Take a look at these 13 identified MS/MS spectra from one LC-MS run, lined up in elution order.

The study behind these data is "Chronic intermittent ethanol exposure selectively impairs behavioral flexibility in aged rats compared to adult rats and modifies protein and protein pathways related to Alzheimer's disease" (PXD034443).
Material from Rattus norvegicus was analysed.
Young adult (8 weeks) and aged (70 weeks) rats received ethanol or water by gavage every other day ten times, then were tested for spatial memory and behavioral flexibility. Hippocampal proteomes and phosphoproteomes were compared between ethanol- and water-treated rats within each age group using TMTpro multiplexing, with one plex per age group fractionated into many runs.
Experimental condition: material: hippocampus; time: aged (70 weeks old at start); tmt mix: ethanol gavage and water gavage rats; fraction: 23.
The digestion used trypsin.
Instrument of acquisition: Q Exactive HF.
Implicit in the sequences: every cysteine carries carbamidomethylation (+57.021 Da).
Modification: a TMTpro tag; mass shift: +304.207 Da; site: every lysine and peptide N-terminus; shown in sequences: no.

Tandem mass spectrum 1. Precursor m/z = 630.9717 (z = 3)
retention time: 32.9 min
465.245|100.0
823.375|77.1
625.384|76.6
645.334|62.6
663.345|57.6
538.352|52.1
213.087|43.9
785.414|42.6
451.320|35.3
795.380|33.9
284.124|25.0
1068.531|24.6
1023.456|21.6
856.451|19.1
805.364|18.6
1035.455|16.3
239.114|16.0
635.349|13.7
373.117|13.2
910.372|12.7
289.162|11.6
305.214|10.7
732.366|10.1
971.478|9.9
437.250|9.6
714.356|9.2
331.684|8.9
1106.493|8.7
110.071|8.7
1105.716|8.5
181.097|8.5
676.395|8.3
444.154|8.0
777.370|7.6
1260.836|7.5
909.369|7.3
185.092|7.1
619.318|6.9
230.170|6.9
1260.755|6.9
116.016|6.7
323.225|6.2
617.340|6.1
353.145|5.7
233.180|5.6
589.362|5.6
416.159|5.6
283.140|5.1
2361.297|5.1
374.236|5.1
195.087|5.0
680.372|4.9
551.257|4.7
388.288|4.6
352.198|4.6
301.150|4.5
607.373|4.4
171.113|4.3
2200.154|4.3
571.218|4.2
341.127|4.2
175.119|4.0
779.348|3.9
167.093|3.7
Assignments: int(PD-CO) (185.092); int(PD) (213.087); int(PDA) (284.124); whole tag (305.214); int(CPD) (373.117); a1 (437.250); int(CPDA) (444.154); y1 (451.320); b1 (465.245); y2 (538.352); int(PTCPD) (571.218); y3-H2O (607.373); y3 (625.384); a3 (635.349); b3-H2O (645.334); b3 (663.345); y4 (785.414); a4 (795.380); b4-H2O (805.364); b4 (823.375); y5 (856.451); y6 (971.478); b6 (1035.455); y7 (1068.531); b7 (1106.493)
Candidate peptides:
- CPTCPDACSSK (prob. 99%)

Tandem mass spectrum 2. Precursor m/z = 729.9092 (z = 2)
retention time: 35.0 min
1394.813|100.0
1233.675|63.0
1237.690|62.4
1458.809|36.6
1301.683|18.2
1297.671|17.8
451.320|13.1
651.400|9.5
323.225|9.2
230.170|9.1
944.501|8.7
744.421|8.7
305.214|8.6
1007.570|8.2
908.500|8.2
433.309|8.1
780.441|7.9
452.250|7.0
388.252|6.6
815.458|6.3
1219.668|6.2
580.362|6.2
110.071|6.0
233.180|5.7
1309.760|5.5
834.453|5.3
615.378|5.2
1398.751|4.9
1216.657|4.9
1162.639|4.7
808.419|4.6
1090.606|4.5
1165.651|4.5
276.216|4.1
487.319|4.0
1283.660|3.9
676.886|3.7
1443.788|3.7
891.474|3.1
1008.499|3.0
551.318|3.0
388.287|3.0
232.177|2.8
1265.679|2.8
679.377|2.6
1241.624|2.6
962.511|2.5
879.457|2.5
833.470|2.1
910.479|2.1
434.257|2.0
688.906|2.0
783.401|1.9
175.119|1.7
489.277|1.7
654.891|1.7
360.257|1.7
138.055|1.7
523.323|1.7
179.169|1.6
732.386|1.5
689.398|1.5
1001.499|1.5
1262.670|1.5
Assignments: whole tag (305.214); y1-H2O (433.309); y1 (451.320); b1 (452.250); b2-CH4SO (487.319); a2 (523.323); b2 (551.318); y2 (580.362); b3-CH4SO (615.378); y3 (651.400); b3 (679.377); b4-CH4SO (744.421); y4 (780.441); b4 (808.419); b5-CH4SO (815.458); b5 (879.457); y5-NH3 (891.474); y5 (908.500); b6-CH4SO (944.501); y6 (1007.570); b6 (1008.499); precursor (1458.809)
Candidate peptides:
- M[Oxidation]VQEAEK (prob. 90%)

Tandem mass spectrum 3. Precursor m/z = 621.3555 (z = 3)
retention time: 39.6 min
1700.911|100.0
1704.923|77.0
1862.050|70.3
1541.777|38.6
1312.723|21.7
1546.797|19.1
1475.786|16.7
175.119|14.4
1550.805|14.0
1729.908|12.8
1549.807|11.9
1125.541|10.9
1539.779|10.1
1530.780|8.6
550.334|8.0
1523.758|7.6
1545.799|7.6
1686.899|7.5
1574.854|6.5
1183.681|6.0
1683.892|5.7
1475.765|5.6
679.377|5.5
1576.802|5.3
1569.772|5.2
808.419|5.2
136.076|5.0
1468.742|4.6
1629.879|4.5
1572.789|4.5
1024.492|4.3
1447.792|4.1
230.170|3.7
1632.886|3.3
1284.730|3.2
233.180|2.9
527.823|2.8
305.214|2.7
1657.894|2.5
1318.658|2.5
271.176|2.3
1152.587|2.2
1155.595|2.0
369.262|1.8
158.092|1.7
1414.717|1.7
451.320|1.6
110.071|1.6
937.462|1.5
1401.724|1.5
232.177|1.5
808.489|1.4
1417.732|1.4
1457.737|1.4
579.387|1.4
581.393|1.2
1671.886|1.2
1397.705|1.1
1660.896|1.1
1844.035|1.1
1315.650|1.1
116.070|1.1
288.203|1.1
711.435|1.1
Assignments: immonium Y (136.076); y1-NH3 (158.092); y1 (175.119); y2-NH3 (271.176); y2 (288.203); whole tag (305.214); b1²⁺ (369.262); b4²⁺ (527.823); y4 (550.334); y5 (679.377); y6 (808.419); y7 (937.462); y8 (1024.492); y9 (1125.541); b5 (1183.681); a6 (1284.730); b6 (1312.723); a7 (1447.792); b7 (1475.786); b8 (1574.854); precursor (1862.050)
Candidate peptides:
- KTSEEEYVIR (prob. 99%)

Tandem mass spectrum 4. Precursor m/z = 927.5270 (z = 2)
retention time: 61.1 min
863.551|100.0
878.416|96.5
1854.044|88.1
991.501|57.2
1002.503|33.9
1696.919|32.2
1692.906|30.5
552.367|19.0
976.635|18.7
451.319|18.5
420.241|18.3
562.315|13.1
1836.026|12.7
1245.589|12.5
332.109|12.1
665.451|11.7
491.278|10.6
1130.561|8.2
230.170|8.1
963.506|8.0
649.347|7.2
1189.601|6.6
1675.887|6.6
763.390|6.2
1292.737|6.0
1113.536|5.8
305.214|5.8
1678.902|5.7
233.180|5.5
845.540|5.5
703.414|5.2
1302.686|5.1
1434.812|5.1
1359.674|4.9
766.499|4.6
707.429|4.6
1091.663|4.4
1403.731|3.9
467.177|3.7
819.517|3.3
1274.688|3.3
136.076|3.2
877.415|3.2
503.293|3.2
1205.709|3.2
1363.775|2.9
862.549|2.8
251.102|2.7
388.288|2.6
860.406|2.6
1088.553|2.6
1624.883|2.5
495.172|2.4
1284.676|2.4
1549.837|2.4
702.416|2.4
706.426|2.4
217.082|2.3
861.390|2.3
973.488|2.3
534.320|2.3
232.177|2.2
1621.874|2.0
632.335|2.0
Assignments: whole tag (305.214); b1 (420.241); y1 (451.319); b2 (491.278); a3 (534.320); y2 (552.367); b3 (562.315); b4 (649.347); y3 (665.451); b5 (763.390); y4 (766.499); y5-H2O (845.540); b6-H2O (860.406); b6-NH3 (861.390); y5 (863.551); b6 (878.416); a7 (963.506); b7-H2O (973.488); y6 (976.635); b7 (991.501); b8 (1088.553); y7 (1091.663); b9 (1189.601); y8 (1205.709); a10 (1274.688); b10-H2O (1284.676); y9 (1292.737); b10 (1302.686); y10 (1363.775); b11 (1403.731); y11 (1434.812); precursor (1854.044)
Candidate peptides:
- DAASNDIPTLTK (prob. 99%)

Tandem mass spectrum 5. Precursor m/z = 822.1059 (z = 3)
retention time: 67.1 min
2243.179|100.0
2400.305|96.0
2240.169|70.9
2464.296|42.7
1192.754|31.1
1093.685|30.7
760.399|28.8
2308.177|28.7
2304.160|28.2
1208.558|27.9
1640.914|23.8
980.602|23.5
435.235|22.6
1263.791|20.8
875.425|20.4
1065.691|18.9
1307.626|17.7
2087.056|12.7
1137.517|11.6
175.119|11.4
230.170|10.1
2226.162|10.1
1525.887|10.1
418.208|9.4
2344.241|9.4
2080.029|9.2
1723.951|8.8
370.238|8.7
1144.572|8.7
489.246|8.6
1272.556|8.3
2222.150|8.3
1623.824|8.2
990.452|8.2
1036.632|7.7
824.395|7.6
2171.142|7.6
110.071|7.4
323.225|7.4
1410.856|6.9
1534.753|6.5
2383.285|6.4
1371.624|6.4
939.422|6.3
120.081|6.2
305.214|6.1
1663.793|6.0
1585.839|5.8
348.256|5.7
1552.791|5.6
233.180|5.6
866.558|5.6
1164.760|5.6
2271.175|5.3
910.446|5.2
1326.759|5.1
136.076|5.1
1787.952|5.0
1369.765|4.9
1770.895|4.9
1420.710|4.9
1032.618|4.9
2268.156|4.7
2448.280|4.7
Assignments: immonium F (120.081); immonium Y (136.076); y1 (175.119); whole tag (305.214); y3-NH3 (418.208); y3 (435.235); y6-CH4SO (760.399); y6 (824.395); b2 (866.558); y7-CH4SO (875.425); y7 (939.422); b3 (980.602); y8-CH4SO (990.452); a4 (1065.691); b4 (1093.685); y9-CH4SO (1137.517); a5 (1164.760); b5 (1192.754); y10-CH4SO (1208.558); b6 (1263.791); y10 (1272.556); y11-CH4SO (1307.626); y11 (1371.624); b7 (1410.856); y12-CH4SO (1420.710); b8 (1525.887); y13-CH4SO (1534.753); b9 (1640.914); y14-CH4SO (1663.793); b10-CH4SO (1723.951); b10 (1787.952); precursor (2464.296)
Candidate peptides:
- KENIVAFDDM[Oxidation]IEPYR (prob. 99%)

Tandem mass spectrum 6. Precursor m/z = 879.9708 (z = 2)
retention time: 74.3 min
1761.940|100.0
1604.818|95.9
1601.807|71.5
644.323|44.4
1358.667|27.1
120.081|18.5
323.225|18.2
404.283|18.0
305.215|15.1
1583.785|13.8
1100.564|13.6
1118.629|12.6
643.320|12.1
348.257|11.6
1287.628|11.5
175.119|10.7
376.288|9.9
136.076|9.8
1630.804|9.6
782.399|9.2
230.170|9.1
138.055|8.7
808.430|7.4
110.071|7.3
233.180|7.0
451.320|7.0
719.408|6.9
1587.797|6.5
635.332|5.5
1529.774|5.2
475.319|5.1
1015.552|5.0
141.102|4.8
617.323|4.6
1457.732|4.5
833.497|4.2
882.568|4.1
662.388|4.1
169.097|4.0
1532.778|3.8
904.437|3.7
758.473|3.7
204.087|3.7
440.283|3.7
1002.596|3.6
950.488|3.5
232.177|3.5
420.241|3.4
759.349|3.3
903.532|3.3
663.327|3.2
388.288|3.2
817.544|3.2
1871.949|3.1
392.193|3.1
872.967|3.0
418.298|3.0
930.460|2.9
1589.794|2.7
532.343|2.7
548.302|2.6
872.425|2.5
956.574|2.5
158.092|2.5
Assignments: immonium F (120.081); immonium Y (136.076); y1-NH3 (158.092); y1 (175.119); whole tag (305.215); a1 (376.288); y3-NH3 (392.193); b1 (404.283); b2 (475.319); b3 (532.343); y5 (643.320)
Candidate peptides:
- VAGEGLAVDYAFSR (prob. 90%)

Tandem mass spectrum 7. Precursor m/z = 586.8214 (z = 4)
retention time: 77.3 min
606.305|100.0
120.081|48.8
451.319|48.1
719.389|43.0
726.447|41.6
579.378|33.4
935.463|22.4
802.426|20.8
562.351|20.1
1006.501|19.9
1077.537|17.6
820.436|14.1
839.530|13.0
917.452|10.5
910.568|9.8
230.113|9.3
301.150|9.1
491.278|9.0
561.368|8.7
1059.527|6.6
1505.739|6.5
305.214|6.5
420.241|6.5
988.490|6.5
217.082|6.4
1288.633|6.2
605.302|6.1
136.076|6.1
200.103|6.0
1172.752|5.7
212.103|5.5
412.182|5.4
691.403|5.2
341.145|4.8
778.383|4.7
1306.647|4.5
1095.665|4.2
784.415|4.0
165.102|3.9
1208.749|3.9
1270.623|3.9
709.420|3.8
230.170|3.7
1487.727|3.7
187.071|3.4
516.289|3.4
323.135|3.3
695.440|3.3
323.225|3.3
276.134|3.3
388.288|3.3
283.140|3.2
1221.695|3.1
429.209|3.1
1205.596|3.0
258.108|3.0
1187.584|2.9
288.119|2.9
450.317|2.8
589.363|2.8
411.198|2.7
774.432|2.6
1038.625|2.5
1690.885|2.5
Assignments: immonium F (120.081); int(AD) (187.071); int(AQ) (200.103); int(QT-H2O) (212.103); int(TD) (217.082); int(QT) (230.113); int(DAA) (258.108); int(FQ) (276.134); int(AQT-H2O) (283.140); int(TDA) (288.119); int(AQT) (301.150); whole tag (305.214); b1 (420.241); int(AQTQ) (429.209); y1 (451.319); b2 (491.278); y2-H2O (561.368); y2-NH3 (562.351); y2 (579.378); b3 (606.305); y3-NH3 (709.420); b4 (719.389); y3 (726.447); b5-H2O (802.426); b5 (820.436); y4 (839.530); y5 (910.568); b6-H2O (917.452); b6 (935.463); b7-H2O (988.490); b7 (1006.501); y6 (1038.625); b8-H2O (1059.527); b8 (1077.537); b9-H2O (1187.584); b9 (1205.596); b10-H2O (1288.633); b10 (1306.647); b12-H2O (1487.727); b12 (1505.739)
Candidate peptides:
- DADLTDAAQTQALFQK (prob. 99%)

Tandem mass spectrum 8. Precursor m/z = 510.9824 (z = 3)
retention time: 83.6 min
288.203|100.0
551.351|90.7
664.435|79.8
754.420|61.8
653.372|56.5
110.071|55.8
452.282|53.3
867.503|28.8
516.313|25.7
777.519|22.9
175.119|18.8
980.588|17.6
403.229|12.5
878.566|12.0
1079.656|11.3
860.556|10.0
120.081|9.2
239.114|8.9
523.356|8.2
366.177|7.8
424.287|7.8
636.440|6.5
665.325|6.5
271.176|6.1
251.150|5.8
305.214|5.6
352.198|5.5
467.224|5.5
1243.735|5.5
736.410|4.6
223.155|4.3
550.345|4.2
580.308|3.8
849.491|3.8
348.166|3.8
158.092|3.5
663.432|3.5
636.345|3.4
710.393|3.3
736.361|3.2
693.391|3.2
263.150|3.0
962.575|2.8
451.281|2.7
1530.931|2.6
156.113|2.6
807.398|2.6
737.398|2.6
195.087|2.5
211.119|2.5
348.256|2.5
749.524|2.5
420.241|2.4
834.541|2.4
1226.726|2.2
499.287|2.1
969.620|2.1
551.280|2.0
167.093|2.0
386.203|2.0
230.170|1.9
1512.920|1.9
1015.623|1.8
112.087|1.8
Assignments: immonium H (110.071); immonium R-NH3 (112.087); immonium F (120.081); y1-NH3 (158.092); y1 (175.119); int(TH-CO) (211.119); int(HL-CO) (223.155); int(TH) (239.114); int(HL) (251.150); y2-NH3 (271.176); y2 (288.203); whole tag (305.214); int(LTH) (352.198); int(HLD) (366.177); y3-NH3 (386.203); y3 (403.229); a1 (424.287); b1 (452.282); int(THLD) (467.224); y4-NH3 (499.287); y4 (516.313); a2 (523.356); b2 (551.351); y5-NH3 (636.345); a3 (636.440); y5 (653.372); b3 (664.435); y6-H2O (736.410); y6-NH3 (737.398); a4 (749.524); y6 (754.420); b4 (777.519); y7-H2O (849.491); b5-H2O (860.556); y7 (867.503); b5 (878.566); y8-H2O (962.575); y8 (980.588); b6 (1015.623); y9 (1079.656); b8 (1243.735); precursor (1530.931)
Candidate peptides:
- FVLLTHLDLR (prob. 99%)

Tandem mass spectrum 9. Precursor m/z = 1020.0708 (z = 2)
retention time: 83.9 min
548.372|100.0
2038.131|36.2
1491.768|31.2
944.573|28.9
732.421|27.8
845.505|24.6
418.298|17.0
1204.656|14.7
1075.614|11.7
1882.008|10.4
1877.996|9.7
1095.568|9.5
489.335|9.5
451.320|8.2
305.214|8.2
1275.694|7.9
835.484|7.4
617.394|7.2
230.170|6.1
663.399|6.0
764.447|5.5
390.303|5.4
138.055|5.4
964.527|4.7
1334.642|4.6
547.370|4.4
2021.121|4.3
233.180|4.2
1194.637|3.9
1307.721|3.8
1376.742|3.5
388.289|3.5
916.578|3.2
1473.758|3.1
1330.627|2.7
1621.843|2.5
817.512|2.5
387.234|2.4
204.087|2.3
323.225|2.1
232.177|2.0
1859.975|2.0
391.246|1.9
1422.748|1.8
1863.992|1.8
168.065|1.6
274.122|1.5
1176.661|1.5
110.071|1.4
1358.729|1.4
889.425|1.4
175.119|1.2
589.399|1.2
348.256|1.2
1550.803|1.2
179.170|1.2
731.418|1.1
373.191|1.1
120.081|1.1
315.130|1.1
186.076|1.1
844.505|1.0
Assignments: whole tag (305.214); int(AQD) (315.130); a1 (390.303); b1 (418.298); y1 (451.320); b2 (489.335); y2 (548.372); a3 (589.399); b3 (617.394); y3 (663.399); b4 (732.421); y4 (764.447); a5 (817.512); y5 (835.484); b5 (845.505); a6 (916.578); b6 (944.573); y6 (964.527); b7 (1075.614); y7 (1095.568); a8 (1176.661); y8 (1194.637); b8 (1204.656); b9 (1275.694); y9 (1307.721); b10-H2O (1358.729); b10 (1376.742); y10 (1422.748); b11-H2O (1473.758); b11 (1491.768); y11 (1550.803); y12 (1621.843)
Candidate peptides:
- LAQDLVMEATDPK (prob. 99%)

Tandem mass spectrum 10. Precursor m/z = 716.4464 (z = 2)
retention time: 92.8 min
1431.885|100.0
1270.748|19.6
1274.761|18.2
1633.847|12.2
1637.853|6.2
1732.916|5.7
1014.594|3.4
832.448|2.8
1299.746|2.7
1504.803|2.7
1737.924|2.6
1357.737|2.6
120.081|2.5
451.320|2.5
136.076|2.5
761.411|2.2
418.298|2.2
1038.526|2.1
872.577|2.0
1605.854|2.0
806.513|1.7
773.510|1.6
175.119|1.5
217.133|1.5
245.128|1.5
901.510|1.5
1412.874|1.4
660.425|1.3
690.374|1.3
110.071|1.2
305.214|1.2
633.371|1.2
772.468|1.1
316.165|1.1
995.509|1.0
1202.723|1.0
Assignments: y1 (175.119); whole tag (305.214); b1 (418.298); b3 (660.425); y7 (772.468); b4 (773.510); b5 (872.577); y8 (901.510); y9 (1014.594); precursor (1431.885)
Candidate peptides:
- LLEIVQAVSR (prob. 90%)

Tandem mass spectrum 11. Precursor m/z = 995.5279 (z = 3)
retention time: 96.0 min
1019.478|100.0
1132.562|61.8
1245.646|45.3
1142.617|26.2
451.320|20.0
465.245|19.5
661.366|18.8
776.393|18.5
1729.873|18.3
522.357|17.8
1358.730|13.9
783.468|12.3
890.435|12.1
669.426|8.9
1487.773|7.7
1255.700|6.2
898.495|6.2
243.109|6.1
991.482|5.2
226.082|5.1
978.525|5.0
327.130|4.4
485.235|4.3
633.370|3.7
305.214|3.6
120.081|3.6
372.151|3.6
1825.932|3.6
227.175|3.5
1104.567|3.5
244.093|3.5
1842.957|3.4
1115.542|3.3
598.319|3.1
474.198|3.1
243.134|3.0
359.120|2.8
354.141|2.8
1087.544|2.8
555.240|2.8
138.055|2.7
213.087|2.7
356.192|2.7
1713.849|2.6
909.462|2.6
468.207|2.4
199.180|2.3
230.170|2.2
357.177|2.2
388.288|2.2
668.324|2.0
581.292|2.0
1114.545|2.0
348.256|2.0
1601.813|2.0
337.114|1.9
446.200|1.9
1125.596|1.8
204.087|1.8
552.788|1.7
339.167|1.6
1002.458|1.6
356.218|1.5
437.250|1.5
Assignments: immonium F (120.081); int(IL-CO) (199.180); int(PD) (213.087); int(NE-H2O) (226.082); int(IL) (227.175); int(NQ) (243.109); int(EI) (243.134); int(NE) (244.093); whole tag (305.214); int(PDN) (327.130); int(NEI-H2O) (339.167); int(ENQ-H2O) (354.141); int(NQL) (356.192); int(EIL) (356.218); int(NEI) (357.177); int(DNE) (359.120); int(ENQ) (372.151); a1 (437.250); y1 (451.320); b1 (465.245); int(FPDN) (474.198); int(LENQ) (485.235); y2 (522.357); int(PVDNE) (555.240); a3 (633.370); b3 (661.366); int(PVDNEI) (668.324); y3 (669.426); b4 (776.393); y4 (783.468); b5 (890.435); y5 (898.495); y6-NH3 (978.525); a6 (991.482); b6-NH3 (1002.458); b6 (1019.478); a7 (1104.567); b7-H2O (1114.545); b7-NH3 (1115.542); y7-NH3 (1125.596); b7 (1132.562); y7 (1142.617); b8 (1245.646); y8 (1255.700); b9 (1358.730); b10 (1487.773); b11 (1601.813); b12 (1729.873); b13-NH3 (1825.932); b13 (1842.957)
Candidate peptides:
- CPVDNEILLENQLFPDNFAK (prob. 99%)

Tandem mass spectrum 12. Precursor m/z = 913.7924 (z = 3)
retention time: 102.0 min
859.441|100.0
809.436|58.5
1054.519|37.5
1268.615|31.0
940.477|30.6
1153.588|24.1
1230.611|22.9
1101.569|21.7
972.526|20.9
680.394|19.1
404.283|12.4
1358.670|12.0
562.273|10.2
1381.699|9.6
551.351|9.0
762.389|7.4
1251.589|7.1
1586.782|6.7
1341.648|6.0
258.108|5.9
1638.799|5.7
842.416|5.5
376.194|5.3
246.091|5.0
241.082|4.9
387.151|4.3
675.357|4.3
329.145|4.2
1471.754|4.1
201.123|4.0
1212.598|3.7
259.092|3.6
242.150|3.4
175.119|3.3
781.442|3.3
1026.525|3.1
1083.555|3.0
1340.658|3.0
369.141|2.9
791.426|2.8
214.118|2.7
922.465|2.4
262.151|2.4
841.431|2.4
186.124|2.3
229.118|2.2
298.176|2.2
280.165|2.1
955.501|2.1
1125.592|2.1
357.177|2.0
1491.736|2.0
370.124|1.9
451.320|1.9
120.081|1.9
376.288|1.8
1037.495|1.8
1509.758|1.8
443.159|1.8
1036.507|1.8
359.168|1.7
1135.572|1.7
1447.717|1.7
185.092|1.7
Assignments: immonium F (120.081); y1 (175.119); int(PS) (185.092); int(NV-CO) (186.124); int(SL) (201.123); int(NV) (214.118); int(DL) (229.118); int(EE-H2O) (241.082); int(LQ) (242.150); int(MN) (246.091); int(QE) (258.108); int(EE) (259.092); y2 (262.151); int(LPS-H2O) (280.165); int(LPS) (298.176); int(NVD) (329.145); int(DLQ) (357.177); y3-NH3 (359.168); int(QEE-H2O) (369.141); y3 (376.194); a1 (376.288); int(QEE) (387.151); b1 (404.283); b2 (551.351); y4 (562.273); y5 (675.357); b3 (680.394); y6 (762.389); a4 (781.442); b4-H2O (791.426); b4 (809.436); y7-H2O (841.431); y7-NH3 (842.416); y7 (859.441); b5-H2O (922.465); b5 (940.477); y8-NH3 (955.501); y8 (972.526); a6 (1026.525); b6-H2O (1036.507); b6-NH3 (1037.495); b6 (1054.519); y9-H2O (1083.555); y9 (1101.569); a7 (1125.592); b7-H2O (1135.572); b7 (1153.588); y10-H2O (1212.598); y10 (1230.611); b8-NH3 (1251.589); b8 (1268.615); y11-H2O (1340.658); y11-NH3 (1341.648); y11 (1358.670); b9 (1381.699); y12 (1471.754); b10-H2O (1491.736); b10 (1509.758); y13 (1586.782); b11 (1638.799)
Candidate peptides:
- VFEEMNVDLQEELPSLWNSR (prob. 99%)

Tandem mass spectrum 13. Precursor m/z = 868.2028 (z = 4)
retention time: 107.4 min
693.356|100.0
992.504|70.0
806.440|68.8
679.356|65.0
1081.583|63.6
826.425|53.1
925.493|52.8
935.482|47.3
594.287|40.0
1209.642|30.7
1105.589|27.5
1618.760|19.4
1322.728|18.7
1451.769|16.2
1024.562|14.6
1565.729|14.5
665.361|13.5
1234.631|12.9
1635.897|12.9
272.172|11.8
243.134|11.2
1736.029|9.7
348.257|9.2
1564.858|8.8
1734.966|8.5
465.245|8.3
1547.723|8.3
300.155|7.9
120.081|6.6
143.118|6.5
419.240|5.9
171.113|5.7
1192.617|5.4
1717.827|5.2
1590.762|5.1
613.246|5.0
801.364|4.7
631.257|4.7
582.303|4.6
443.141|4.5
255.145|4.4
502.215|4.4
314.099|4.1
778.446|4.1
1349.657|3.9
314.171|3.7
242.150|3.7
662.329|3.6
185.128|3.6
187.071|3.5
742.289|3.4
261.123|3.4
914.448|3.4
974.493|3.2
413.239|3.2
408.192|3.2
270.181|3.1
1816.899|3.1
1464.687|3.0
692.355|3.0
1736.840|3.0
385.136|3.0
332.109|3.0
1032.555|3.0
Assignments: immonium F (120.081); int(GL-CO) (143.118); int(GL) (171.113); int(AL) (185.128); int(EG) (187.071); int(LQ) (242.150); int(IE) (243.134); y2-NH3 (255.145); int(PY) (261.123); int(AVV) (270.181); y2 (272.172); int(IEG) (300.155); int(DDT-H2O) (314.099); int(ALE) (314.171); int(DDT) (332.109); int(FPY) (408.192); int(IEGL) (413.239); y3 (419.240); b1 (465.245); y4 (582.303); b2 (594.287); y5-NH3 (662.329); a3 (665.361); y5 (679.356); b3 (693.356); a4 (778.446); b4 (806.440); y6 (826.425); y7 (925.493); b5 (935.482); b6-H2O (974.493); b6 (992.504); y8 (1024.562); y9 (1081.583); b7 (1105.589); y10-NH3 (1192.617); y10 (1209.642); b8 (1234.631); y11 (1322.728); b9 (1349.657); y12 (1451.769); b10 (1464.687); b11-H2O (1547.723); y13 (1564.858); b11 (1565.729); b12-H2O (1618.760); y14 (1635.897); b13-H2O (1717.827); y15 (1734.966); b14-H2O (1816.899)
Candidate peptides:
- CEVIEGLEDDTAVVALELQGVVFPYFPR (prob. 99%)